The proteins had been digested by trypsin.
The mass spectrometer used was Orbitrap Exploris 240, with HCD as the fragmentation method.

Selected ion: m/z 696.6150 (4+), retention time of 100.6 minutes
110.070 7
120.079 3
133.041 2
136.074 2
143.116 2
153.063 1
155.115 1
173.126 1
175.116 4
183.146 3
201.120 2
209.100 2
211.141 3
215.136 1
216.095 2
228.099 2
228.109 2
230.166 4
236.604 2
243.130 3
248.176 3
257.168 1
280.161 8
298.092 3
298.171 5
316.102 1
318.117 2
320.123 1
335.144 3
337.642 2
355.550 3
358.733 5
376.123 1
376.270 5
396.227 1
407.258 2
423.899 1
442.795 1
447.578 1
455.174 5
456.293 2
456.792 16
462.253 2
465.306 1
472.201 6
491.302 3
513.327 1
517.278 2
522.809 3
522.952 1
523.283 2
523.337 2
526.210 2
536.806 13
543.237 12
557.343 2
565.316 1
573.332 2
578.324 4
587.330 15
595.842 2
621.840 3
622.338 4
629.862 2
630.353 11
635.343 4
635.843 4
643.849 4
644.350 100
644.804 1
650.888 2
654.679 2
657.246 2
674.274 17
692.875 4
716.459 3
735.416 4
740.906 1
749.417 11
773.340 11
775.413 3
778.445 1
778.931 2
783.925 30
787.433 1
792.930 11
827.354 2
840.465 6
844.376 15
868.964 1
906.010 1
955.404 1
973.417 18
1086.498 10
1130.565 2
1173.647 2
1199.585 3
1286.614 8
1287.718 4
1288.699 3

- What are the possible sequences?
  1. (+229.16)-EK(+229.16)PVC(+57.02)TNPLSILEAVMAHC(+57.02)R - 0.99

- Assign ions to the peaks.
  y1 = 175.116; y2 = 335.144; y3 = 472.201; y3 2+ = 236.604; y4 = 543.237; y5 = 674.274; y5 2+ = 337.642; y6 = 773.340; y7 = 844.376; y8 = 973.417; y9 = 1086.498; y10 = 1199.585; y11 = 1286.614; b2 = 716.459; b2 2+ = 358.733; b3 2+ = 407.258; b4 2+ = 456.792; b5 2+ = 536.806; b6 = 1173.647; b6 2+ = 587.330; b7 2+ = 644.350; b8 2+ = 692.875; b9 2+ = 749.417; b10 2+ = 792.930; b12 2+ = 906.010; y2-NH3 = 318.117; y3-NH3 = 455.174; y4-NH3 = 526.210; y5-NH3 = 657.246; y7-NH3 = 827.354; y8-H2O = 955.404; b6-H2O 2+ = 578.324; b7-H2O 2+ = 635.343; b9-NH3 2+ = 740.906; b10-H2O 2+ = 783.925; b11-H2O 2+ = 840.465; internal LS-CO = 173.126; internal PL-CO = 183.146; internal LS = 201.120; internal AH = 209.100; internal PL = 211.141; internal LE-CO = 215.136; internal TN = 216.095; internal LE = 243.130; internal PLS-H2O = 280.161; internal HC(+57.02) = 298.092; internal PLS = 298.171; internal C(+57.02)TN = 376.123; immonium H = 110.070; immonium C(cam) = 133.041; whole tag = 230.166; b7-H2O 2+ iso1 = 635.843

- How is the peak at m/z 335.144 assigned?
  The ion at m/z 335.144 is y2, corresponding to the last 2 residues (CR), charge 1+.

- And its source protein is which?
  Cortactin-binding protein 2 (Cttnbp2, B9EJA2), residues 99 to 118.

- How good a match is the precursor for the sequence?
  Error in ppm: -14.0 (calculated m/z 696.6247).

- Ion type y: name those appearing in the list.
  y1, y2, y3, y4, y5, y6, y7, y8, y9, y10 and y11.